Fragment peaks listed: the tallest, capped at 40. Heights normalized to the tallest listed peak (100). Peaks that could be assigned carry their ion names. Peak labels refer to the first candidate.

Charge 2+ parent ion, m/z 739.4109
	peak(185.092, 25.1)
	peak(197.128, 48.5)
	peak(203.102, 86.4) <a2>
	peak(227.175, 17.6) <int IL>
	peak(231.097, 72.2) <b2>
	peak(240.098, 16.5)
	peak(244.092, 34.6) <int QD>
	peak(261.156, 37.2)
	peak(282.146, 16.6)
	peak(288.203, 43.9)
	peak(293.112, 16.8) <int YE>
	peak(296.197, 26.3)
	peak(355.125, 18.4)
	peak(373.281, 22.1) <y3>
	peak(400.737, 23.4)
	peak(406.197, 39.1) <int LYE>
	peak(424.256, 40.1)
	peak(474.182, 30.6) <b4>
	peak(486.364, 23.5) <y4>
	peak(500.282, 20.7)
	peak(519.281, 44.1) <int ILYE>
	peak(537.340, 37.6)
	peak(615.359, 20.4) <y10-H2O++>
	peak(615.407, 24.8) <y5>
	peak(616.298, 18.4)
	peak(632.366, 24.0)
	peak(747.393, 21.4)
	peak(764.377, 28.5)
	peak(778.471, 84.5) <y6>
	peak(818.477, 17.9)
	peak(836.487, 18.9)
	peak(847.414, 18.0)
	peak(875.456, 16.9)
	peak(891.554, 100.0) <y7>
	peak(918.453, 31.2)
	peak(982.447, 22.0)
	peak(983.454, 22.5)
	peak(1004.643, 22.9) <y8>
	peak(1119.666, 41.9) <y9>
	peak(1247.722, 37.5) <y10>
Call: TEQDILYELLLK (0.99)
Chemical formula: C68H112N14O22 | Mass error: -0.2 ppm | Bonds covered: 8 of 11 | Protein match: site-specific DNA-methyltransferase (adenine-specific) (mod, Q8KDY6) | Protein's organism: Chlorobaculum tepidum | Order not fixed by the main ion series: T1-E2, L10-K12

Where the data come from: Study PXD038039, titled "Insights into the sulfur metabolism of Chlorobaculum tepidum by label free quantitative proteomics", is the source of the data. Source species: Chlorobaculum tepidum TLS. Sample conditions: material: whole cell lysate; time: 20 hours post incubation. Proteolysis: trypsin. The fragmentation method was HCD.